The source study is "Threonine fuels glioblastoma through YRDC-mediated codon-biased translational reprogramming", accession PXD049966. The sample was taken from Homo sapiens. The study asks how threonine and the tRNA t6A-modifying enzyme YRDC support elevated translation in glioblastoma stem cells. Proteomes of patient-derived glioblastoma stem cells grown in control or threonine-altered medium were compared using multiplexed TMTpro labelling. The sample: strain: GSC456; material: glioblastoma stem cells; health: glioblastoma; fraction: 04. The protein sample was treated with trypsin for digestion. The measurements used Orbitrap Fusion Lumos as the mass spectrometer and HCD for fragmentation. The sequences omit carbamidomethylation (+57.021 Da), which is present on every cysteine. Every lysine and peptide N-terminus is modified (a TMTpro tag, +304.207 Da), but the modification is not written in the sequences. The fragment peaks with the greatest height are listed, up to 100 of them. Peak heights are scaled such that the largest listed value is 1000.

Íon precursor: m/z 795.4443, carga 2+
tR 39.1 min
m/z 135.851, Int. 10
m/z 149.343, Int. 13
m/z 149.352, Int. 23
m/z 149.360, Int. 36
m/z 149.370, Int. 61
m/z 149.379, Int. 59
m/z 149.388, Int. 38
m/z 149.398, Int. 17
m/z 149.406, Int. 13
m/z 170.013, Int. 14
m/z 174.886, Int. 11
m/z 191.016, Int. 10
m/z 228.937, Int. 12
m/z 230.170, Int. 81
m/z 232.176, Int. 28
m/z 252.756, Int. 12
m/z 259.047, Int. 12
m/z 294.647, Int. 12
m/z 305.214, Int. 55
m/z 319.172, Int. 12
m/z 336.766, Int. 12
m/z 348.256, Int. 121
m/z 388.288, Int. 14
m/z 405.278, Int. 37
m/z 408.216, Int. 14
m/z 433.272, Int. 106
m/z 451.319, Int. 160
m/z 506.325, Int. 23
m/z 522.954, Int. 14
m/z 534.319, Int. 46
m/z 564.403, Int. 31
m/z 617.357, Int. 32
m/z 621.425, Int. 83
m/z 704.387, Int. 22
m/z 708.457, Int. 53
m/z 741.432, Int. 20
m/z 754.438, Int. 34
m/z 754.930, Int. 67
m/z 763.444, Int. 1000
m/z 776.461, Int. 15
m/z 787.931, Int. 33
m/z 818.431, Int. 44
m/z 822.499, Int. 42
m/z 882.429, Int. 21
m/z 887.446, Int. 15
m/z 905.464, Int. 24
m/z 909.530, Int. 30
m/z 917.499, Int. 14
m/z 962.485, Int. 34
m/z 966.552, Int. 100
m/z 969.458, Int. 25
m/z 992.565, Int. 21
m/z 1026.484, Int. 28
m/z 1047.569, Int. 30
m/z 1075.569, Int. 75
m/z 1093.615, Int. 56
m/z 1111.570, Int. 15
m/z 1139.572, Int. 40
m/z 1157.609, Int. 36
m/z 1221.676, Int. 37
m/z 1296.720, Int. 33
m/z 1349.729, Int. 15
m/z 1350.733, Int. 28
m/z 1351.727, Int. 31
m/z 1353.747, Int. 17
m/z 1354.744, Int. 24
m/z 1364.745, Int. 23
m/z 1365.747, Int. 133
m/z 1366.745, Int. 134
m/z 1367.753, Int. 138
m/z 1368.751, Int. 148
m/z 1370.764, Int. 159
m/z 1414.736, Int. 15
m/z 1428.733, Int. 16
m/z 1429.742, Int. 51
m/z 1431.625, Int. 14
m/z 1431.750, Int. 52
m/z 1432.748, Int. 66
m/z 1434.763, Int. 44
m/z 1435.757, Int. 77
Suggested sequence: QTM[Oxidation]SNSGIK
Match confidence: very high
Mods: oxidation on M3 | Calculated monoisotopic mass: 1588.8740 Da | Precursor mass error: +0.0 ppm | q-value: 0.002 | Taxon: Homo sapiens
Assigned peaks:
precursor-CH4SO++: 763.444
y1+: 451.319
b1+: 433.272
y3+: 621.425
b8-CH4SO+: 1075.569
y8-CH4SO+: 1093.615
whole tag: 305.214
y4+: 708.457
b2+: 534.319
b5-CH4SO+: 818.431
y5+: 822.499
b8+: 1139.572
a1+: 405.278
y8+: 1157.609
b7-CH4SO+: 962.485
b3-CH4SO+: 617.357
y2+: 564.403
y6+: 909.530
b7+: 1026.484
b6+: 969.458
b6-CH4SO+: 905.464
a2+: 506.325
b4-CH4SO+: 704.387
b5+: 882.429
y7-CH4SO+: 992.565
a8+: 1111.570